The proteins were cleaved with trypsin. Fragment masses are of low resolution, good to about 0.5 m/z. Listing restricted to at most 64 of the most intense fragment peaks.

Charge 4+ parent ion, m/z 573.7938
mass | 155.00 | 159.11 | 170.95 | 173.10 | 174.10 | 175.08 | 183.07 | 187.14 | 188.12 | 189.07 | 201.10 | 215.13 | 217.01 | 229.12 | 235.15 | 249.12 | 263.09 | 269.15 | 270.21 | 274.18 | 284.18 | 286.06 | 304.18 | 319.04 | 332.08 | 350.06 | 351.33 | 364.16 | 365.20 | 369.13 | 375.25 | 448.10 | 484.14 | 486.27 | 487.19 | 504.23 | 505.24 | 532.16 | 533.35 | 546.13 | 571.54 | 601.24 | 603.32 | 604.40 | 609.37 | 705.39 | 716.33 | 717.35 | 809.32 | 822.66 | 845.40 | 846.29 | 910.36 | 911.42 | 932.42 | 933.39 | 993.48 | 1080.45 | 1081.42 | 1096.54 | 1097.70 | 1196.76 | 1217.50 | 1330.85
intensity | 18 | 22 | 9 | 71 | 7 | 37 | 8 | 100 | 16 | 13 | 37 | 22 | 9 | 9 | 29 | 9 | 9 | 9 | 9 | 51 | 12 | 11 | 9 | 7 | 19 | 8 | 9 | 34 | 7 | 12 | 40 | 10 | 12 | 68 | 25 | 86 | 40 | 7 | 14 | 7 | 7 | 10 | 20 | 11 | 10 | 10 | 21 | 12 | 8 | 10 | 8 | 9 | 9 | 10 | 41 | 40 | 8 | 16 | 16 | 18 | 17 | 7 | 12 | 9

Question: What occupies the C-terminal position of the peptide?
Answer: Arginine, symbol R.

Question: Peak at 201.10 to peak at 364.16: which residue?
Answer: The observed gap, 163.06, agrees with the residue mass of tyrosine (Y), 163.06.

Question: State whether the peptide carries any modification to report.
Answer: None to report.

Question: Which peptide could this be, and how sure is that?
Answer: SLYVSVTVILHSGSDMVEAER
Conf.: very high

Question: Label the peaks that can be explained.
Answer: 175.08 [y1 +R] | 304.18 [y2 +E] | 375.25 [y3 +A] | 504.23 [y4 +E] | 603.32 [y5 +V] | 993.48 [y9] | 1080.45 [y10 +S] | 1217.50 [y11 +H] | 609.37 [y11++] | 822.66 [y15++] | 201.10 [b2 +SL] | 364.16 [b3 +Y] | 845.40 [b16++] | 286.06 [y2-H2O] | 716.33 [y6-H2O] | 183.07 [b2-H2O] | 173.10 [a2] | 365.20 [b3 iso1]